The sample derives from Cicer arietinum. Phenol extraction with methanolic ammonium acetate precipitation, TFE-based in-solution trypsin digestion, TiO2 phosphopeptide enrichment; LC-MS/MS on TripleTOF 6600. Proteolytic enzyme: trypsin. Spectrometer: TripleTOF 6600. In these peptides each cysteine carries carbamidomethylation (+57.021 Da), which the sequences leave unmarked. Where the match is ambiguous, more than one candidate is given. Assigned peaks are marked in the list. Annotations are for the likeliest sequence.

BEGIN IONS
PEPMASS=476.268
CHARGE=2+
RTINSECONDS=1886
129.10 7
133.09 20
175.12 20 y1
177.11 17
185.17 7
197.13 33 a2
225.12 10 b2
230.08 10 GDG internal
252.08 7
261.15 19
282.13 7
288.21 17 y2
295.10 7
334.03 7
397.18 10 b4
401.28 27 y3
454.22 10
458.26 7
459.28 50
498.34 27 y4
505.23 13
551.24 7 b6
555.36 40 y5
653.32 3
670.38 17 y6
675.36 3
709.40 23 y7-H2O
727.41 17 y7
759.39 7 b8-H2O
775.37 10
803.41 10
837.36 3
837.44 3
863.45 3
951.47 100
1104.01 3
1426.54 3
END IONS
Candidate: (-17.03)-QLGDGPLIR (0.99)
Mods: cyclisation to pyroglutamate on the N-terminus | Monoisotopic mass: 950.5185 Da | From protein: Aminomethyltransferase (LOC101495700, A0A1S2YNZ7) | Species: Cicer arietinum | Neutral mass: 950.521 Da